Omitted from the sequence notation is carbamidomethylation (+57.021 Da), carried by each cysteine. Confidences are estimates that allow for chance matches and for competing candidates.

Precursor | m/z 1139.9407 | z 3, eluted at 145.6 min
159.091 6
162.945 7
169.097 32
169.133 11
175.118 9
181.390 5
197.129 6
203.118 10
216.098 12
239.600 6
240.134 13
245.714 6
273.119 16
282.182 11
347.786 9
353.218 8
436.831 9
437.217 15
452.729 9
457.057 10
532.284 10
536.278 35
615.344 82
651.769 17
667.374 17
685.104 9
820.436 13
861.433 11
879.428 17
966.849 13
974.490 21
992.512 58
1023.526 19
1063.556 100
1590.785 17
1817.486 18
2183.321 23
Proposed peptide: AVEHVNQTIAPALISQGIPVVEQEKIDQFML
How sure: tentative
Peak annotations: {"169.097": "int(AP)", "169.133": "int(PV-CO)", "197.129": "int(PV)", "216.098": "int(SQ)", "240.134": "int(APA)", "273.119": "int(SQG)", "282.182": "int(IAP)", "353.218": "int(IAPA)", "437.217": "b4", "532.284": "b10^2", "536.278": "b5", "861.433": "b8-H2O", "879.428": "b8", "974.490": "b9-H2O", "992.512": "b9", "1023.526": "y8", "1063.556": "b10"}

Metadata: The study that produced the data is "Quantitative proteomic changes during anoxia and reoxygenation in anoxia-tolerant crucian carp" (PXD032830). Tissue lysis, acetone precipitation, reduction and alkylation, trypsin digestion, ZipTip C18 cleanup; nano-LC on a 50 cm PepMap C18 column with a Q Exactive, data-dependent top-10 HCD, label-free quantification. Protein cleavage by trypsin. Which instrument? Q Exactive.